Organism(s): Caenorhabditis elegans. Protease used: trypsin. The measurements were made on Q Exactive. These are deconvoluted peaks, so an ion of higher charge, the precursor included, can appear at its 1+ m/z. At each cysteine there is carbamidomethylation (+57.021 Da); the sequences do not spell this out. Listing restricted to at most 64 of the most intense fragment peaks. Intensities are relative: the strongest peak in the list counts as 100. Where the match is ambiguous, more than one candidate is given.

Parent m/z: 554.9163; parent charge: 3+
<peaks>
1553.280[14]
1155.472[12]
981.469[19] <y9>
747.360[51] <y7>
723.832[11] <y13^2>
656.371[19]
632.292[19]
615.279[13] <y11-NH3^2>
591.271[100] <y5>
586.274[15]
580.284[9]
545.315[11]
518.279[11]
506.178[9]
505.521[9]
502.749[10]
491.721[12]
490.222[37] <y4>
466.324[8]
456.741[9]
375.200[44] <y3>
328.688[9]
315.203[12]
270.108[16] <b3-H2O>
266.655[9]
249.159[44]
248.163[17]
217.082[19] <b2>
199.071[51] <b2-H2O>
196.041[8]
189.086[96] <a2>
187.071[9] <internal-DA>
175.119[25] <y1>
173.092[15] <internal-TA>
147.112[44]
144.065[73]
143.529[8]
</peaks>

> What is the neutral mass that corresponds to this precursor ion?
(m/z − 1.00728) × 3 = 1661.727 Da.

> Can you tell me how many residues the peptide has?
Residue count: 15.

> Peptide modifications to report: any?
Negative.

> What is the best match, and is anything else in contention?
DTAEQHSFGVTDAER, near certain

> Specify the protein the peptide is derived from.
Exocyst complex component 6 (sec-15, Q18286), residues 237 to 251.

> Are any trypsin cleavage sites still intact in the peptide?
Zero missed sites.